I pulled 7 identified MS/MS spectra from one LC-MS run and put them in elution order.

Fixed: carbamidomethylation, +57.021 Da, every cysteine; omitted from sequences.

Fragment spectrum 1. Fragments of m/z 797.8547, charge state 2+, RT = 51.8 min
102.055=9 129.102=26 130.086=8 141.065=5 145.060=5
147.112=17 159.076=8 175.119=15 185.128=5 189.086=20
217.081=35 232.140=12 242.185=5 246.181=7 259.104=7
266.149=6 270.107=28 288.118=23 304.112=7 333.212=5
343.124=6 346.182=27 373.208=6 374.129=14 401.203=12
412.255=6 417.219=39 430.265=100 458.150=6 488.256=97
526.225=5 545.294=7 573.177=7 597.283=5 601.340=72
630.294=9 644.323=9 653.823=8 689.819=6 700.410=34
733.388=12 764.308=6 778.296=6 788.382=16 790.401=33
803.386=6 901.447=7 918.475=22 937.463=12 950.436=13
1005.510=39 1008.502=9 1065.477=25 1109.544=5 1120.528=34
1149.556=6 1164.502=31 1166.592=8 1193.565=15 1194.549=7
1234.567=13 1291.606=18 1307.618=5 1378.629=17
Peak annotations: y1+ = 175.119 | y2+ = 232.140 | y3+ = 346.182 | y4+ = 417.219 | y5+ = 488.256 | y6+ = 601.340 | y7+ = 700.410 | y8+ = 918.475 | y9+ = 1005.510 | y10+ = 1120.528 | y11+ = 1234.567 | y12+ = 1291.606 | y13+ = 1378.629 | y13++ = 689.819 | b2+ = 217.081 | b3+ = 304.112 | y8-NH3+ = 901.447 | b4-H2O+ = 343.124 | b5-NH3+ = 458.150 | b6-NH3+ = 573.177 | a2+ = 189.086 | int. SG = 145.060 | int. IA = 185.128 | int. SGN = 259.104 | int. SGND = 374.129 | imm. E = 102.055
What it could be: {"SESGNDSW(diox)VIAANGR": "90%"}
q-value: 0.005

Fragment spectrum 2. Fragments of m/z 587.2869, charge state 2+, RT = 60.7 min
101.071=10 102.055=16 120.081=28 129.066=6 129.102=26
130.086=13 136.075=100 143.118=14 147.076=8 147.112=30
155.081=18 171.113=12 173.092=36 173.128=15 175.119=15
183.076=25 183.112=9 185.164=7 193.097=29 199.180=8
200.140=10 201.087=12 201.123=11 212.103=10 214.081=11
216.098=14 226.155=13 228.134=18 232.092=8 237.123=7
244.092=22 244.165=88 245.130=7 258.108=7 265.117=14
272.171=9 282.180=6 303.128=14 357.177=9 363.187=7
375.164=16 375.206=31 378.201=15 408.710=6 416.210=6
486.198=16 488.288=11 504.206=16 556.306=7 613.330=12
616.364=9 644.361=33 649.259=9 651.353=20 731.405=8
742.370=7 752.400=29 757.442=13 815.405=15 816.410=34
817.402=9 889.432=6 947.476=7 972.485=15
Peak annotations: y1+ = 147.112 | y2+ = 244.165 | y3+ = 375.206 | y4+ = 488.288 | y5+ = 651.353 | y6+ = 752.400 | y8+ = 972.485 | b2+ = 201.087 | b3+ = 258.108 | y1-H2O+ = 129.102 | y1-NH3+ = 130.086 | y2-H2O+ = 226.155 | b2-H2O+ = 183.076 | b5-H2O+ = 504.206 | a1+ = 102.055 | a2+ = 173.092 | int. AG-CO = 101.071 | int. AG = 129.066 | int. YT-CO = 237.123 | int. IM = 245.130 | int. YT = 265.117 | int. TYI = 378.201 | imm. Y = 136.075
What it could be: {"EAGYTYIMPK picked at isotope +1": "99%"}
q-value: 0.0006
Protein's organism: Marchantia polymorpha

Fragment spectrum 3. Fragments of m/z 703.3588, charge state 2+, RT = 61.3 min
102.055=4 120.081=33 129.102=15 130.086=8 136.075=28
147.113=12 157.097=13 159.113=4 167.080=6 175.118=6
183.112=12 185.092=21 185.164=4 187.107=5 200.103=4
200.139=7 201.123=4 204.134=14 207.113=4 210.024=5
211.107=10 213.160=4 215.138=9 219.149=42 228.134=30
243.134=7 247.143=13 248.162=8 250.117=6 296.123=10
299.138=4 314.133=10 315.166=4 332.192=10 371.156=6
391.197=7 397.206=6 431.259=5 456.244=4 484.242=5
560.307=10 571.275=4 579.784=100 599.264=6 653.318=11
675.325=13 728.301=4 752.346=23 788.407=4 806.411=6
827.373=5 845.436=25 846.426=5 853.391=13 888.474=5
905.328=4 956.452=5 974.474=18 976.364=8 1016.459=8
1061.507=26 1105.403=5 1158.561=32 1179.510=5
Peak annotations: y1+ = 147.113 | y2+ = 204.134 | y3+ = 332.192 | y4+ = 431.259 | y5+ = 560.307 | y6+ = 675.325 | y7+ = 788.407 | y8+ = 845.436 | y9+ = 974.474 | y10+ = 1061.507 | y11+ = 1158.561 | y11++ = 579.784 | y12++ = 653.318 | b2+ = 247.143 | y1-H2O+ = 129.102 | y1-NH3+ = 130.086 | y2-NH3+ = 187.107 | y3-NH3+ = 315.166 | y11-NH3++ = 571.275 | a2+ = 219.149 | int. PS-CO = 157.097 | int. PS-H2O = 167.080 | int. PS = 185.092 | int. VQ-CO = 200.139 | int. VQ = 228.134 | int. PSE-H2O = 296.123 | int. PSE = 314.133 | int. PSEG = 371.156 | int. PSEGI = 484.242 | int. PSEGID = 599.264 | imm. E = 102.055 | imm. F = 120.081
What it could be: {"VFPSEGIDEVQGK picked at isotope +1": "99%"}
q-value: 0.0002
Protein's organism: Marchantia polymorpha

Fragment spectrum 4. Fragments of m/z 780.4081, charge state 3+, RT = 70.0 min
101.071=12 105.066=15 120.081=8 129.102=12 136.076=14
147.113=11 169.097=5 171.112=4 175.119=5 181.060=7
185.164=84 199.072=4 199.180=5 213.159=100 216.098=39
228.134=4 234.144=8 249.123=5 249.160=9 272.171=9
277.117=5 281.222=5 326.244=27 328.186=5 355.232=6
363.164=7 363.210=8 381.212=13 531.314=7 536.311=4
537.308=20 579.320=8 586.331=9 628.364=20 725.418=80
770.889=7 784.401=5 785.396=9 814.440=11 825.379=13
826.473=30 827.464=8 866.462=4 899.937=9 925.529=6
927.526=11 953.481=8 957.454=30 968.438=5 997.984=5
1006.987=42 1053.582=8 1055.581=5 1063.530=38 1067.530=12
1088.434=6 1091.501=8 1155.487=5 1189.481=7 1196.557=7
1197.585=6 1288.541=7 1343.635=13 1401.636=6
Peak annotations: y1+ = 147.113 | y5+ = 531.314 | y6+ = 628.364 | y7+ = 725.418 | y7++ = 363.210 | y8+ = 826.473 | y9+ = 925.529 | y10+ = 1053.582 | y14++ = 770.889 | y16++ = 899.937 | y17++ = 957.454 | y18++ = 1006.987 | y19++ = 1063.530 | b2+ = 213.159 | b3+ = 326.244 | y1-H2O+ = 129.102 | y18-H2O++ = 997.984 | a2+ = 185.164 | int. QV = 228.134 | int. IVD = 328.186 | imm. Q = 101.071
What it could be: {"VLIVDEEDDEKQVTPPPSSLK picked at isotope +1": "99%"}
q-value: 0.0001

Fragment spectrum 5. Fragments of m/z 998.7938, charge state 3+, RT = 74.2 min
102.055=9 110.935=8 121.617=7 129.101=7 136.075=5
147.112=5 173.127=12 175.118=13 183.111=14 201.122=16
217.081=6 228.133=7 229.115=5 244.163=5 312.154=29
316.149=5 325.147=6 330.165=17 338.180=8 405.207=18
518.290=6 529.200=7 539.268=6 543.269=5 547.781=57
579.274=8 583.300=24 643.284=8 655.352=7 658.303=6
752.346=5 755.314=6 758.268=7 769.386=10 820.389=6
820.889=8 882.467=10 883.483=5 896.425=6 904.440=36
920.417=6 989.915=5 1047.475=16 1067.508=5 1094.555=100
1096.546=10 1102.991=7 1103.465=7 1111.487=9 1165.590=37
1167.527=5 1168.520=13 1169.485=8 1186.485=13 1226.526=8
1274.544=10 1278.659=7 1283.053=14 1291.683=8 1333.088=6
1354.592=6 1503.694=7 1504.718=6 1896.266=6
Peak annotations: y1+ = 175.118 | y3+ = 405.207 | y4+ = 518.290 | y5+ = 655.352 | y6+ = 769.386 | y7+ = 882.467 | y9+ = 1094.555 | y9++ = 547.781 | y10+ = 1165.590 | y10++ = 583.300 | y11+ = 1278.659 | y14++ = 820.389 | y16++ = 904.440 | y19++ = 1047.475 | y20++ = 1111.487 | y21++ = 1168.520 | y23++ = 1283.053 | b2+ = 201.122 | b3+ = 330.165 | b5+ = 543.269 | b6+ = 658.303 | b11+ = 1186.485 | b13+ = 1354.592 | y9-NH3++ = 539.268 | y20-NH3++ = 1102.991 | y23-NH3++ = 1274.544 | b2-H2O+ = 183.111 | b3-H2O+ = 312.154 | b7-NH3+ = 755.314 | b11-NH3+ = 1169.485 | a2+ = 173.127 | int. SE = 217.081 | int. NL = 228.133 | int. EV = 229.115 | int. SEV = 316.149 | int. PASCNL = 643.284 | imm. E = 102.055 | y14++ isotope = 820.889
What it could be: {"LSEVNDNQGNDPASCNLAPDLNHITER picked at isotope +1": "99%"}
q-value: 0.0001
Protein's organism: Marchantia polymorpha

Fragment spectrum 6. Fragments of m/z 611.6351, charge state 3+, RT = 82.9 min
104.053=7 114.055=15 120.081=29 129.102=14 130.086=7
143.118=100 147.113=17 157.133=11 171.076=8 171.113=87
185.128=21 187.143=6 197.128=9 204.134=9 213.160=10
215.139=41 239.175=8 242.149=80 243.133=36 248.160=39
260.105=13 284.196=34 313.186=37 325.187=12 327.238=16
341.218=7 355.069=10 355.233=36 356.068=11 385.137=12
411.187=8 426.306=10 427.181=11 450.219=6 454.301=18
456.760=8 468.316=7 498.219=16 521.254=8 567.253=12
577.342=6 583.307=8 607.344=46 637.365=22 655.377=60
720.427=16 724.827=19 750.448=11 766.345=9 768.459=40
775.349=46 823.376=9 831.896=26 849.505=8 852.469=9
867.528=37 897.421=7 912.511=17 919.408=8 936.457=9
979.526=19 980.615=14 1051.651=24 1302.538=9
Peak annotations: y1+ = 147.113 | y2+ = 248.160 | y4+ = 450.219 | y5+ = 521.254 | y8+ = 897.421 | y13++ = 724.827 | y14++ = 775.349 | y15++ = 831.896 | b2+ = 171.113 | b3+ = 284.196 | b8+ = 823.376 | b9+ = 936.457 | y1-H2O+ = 129.102 | y1-NH3+ = 130.086 | y14-H2O++ = 766.345 | b6-H2O+ = 583.307 | a2+ = 143.118 | imm. F = 120.081
What it could be: {"GLLTTDEALFTQASDTK plus a sodium ion in place of a proton (+21.982 Da), site not determined": "90%"}
Protein's organism: Marchantia polymorpha

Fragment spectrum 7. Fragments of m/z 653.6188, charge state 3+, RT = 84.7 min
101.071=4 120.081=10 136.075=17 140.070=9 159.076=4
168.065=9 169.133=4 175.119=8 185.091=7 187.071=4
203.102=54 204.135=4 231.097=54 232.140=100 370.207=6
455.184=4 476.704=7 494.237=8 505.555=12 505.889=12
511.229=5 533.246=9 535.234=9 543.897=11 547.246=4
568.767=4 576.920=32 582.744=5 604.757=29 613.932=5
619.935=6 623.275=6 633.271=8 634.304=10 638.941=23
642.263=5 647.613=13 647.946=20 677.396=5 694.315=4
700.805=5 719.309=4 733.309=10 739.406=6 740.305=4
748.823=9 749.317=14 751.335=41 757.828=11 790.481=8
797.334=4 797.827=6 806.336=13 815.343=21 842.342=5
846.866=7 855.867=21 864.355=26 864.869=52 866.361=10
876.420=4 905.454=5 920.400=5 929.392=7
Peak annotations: y1+ = 175.119 | y2+ = 232.140 | y4+ = 494.237 | y5+ = 623.275 | y6+ = 694.315 | y7+ = 751.335 | y13++ = 700.805 | y14++ = 757.828 | y15++ = 815.343 | y15+++ = 543.897 | y16++ = 864.869 | y16+++ = 576.920 | y17++ = 929.392 | y17+++ = 619.935 | b2+ = 231.097 | y14-H2O++ = 748.823 | y14-NH3++ = 749.317 | y15-H2O++ = 806.336 | y16-H2O++ = 855.867 | y17-H2O++ = 920.400 | a2+ = 203.102 | precursor-H2O+++ = 647.613 | precursor-NH3+++ = 647.946 | imm. Q = 101.071 | imm. F = 120.081
What it could be: {"TEVDNAIQALDGAEFDGR with a calcium ion in place of two protons (+37.947 Da) (unlocalised)": "90%"}
Protein's organism: Marchantia polymorpha

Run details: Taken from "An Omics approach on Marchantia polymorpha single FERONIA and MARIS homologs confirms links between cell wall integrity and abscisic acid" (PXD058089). In terms of species, the sample is from Marchantia polymorpha. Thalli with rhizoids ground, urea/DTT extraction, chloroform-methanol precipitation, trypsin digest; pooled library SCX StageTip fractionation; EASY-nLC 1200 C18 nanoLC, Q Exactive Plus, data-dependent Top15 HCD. Conditions of this sample: run type: fraction series; material: thallus with rhizoids; pooled conditions: Tak-1, Tak-2, Mpfer-1, Mpmri-1; extract: strong cation exchange fractionation; fraction: SCX fraction 5. The enzyme used for digestion was trypsin. Run on Q Exactive Plus, fragmented with HCD.